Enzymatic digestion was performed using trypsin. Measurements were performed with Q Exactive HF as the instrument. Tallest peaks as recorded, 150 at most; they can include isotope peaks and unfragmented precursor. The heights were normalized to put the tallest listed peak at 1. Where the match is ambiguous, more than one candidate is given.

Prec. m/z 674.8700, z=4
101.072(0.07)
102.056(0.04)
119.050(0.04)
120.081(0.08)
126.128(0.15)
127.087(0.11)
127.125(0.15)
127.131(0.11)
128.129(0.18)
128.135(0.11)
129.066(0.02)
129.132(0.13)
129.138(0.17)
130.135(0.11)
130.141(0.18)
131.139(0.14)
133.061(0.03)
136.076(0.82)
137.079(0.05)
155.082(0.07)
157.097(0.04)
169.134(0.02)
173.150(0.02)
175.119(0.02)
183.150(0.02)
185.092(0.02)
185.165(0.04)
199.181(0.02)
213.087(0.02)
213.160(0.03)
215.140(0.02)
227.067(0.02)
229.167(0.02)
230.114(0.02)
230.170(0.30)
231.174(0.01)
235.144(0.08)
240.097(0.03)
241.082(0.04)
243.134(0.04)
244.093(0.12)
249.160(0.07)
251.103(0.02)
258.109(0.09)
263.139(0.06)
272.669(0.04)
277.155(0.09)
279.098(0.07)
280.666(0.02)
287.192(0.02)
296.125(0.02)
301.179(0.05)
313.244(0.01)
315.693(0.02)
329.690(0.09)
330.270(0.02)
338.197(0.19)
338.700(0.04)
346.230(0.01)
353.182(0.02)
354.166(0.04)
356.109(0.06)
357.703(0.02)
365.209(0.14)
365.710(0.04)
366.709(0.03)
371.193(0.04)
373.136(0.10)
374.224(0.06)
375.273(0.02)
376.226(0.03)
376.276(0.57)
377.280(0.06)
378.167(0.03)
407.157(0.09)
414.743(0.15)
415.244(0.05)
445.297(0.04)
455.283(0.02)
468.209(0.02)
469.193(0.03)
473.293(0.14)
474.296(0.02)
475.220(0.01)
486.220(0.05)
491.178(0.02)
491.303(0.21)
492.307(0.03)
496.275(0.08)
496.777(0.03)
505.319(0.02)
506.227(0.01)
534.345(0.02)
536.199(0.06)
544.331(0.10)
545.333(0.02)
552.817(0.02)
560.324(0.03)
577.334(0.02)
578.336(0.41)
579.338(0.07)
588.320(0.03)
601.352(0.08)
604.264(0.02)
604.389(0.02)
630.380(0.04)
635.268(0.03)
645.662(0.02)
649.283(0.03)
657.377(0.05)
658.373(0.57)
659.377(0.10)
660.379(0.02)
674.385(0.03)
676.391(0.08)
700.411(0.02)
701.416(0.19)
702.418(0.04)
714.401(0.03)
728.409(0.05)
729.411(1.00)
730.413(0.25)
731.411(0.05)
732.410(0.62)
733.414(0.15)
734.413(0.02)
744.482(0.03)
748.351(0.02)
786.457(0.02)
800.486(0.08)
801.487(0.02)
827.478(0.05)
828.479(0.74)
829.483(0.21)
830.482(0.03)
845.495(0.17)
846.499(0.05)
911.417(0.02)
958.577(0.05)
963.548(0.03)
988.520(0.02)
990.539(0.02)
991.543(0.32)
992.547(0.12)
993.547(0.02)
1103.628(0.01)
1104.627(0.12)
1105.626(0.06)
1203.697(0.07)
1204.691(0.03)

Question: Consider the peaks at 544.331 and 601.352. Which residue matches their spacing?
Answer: Between the peaks lies a gap of 57.021, matching glycine (G), for which the residue mass is 57.021.

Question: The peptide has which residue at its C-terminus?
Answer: Lysine (K)

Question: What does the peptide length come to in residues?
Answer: 22 residues.

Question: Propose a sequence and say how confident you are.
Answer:
1) [TMT6plex]-GSVAGGAVYLVYDQELLGPSDK[TMT6plex] (99%)

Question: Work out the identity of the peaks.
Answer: 376.276 is y1, 491.303 is y2, 578.336 is y3, 338.197 is y4^2, 732.410 is y5, 845.495 is y6, 958.577 is y7, 287.192 is b1, 374.224 is b2, 473.293 is b3, 544.331 is b4, 601.352 is b5, 658.373 is b6, 729.411 is b7, 828.479 is b8, 991.543 is b9, 1104.627 is b10, 1203.697 is b11, 560.324 is y3-H2O, 280.666 is y3-H2O^2, 657.377 is y4-H2O, 714.401 is y5-H2O, 357.703 is y5-H2O^2, 827.478 is y6-H2O, 455.283 is b3-H2O, 346.230 is a2, 445.297 is a3, 630.380 is a6, 701.416 is a7, 800.486 is a8, 963.548 is a9, 127.087 is internal GP-CO, 129.066 is internal AG, 155.082 is internal GP, 157.097 is internal PS-CO, 185.092 is internal PS, 185.165 is internal LV-CO, 213.160 is internal LV, 215.140 is internal EL-CO, 230.114 is internal QE-CO, 235.144 is internal VY-CO, 240.097 is internal QE-H2O, 243.134 is internal EL, 244.093 is internal DQ, 249.160 is internal YL-CO, 251.103 is internal YD-CO, 258.109 is internal QE, 263.139 is internal VY, 277.155 is internal YL, 279.098 is internal YD, 353.182 is internal QEL-H2O, 371.193 is internal QEL, 373.136 is internal DQE, 376.226 is internal VYL, 378.167 is internal VYD, 407.157 is internal YDQ, 486.220 is internal DQEL, 506.227 is internal VYDQ, 536.199 is internal YDQE, 101.072 is imm. Q, 102.056 is imm. E, 136.076 is imm. Y, 230.170 is intact tag, 126.128 is reporter, 127.125 is reporter, 127.131 is reporter, 128.129 is reporter, 128.135 is reporter, 129.132 is reporter, 129.138 is reporter, 130.135 is reporter, 130.141 is reporter, 131.139 is reporter, 137.079 is imm. Y M+1, 231.174 is intact tag M+1, 338.700 is y4^2 M+1, 377.280 is y1 M+1, 474.296 is b3 M+1, 492.307 is y2 M+1, 545.333 is b4 M+1, 579.338 is y3 M+1, 659.377 is b6 M+1, 660.379 is b6 M+2, 702.418 is a7 M+1, 730.413 is b7 M+1, 731.411 is b7 M+2, 733.414 is y5 M+1, 734.413 is y5 M+2, 801.487 is a8 M+1, 829.483 is b8 M+1, 830.482 is b8 M+2, 846.499 is y6 M+1, 992.547 is b9 M+1, 993.547 is b9 M+2, 1105.626 is b10 M+1, 1204.691 is b11 M+1

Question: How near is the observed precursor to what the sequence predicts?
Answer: The m/z should be 674.8691 in theory, so the error is +1.3 ppm.

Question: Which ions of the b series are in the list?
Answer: b1, b2, b3, b4, b5, b6, b7, b8, b9, b10 and b11.

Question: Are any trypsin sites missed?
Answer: Missed cleavages: none.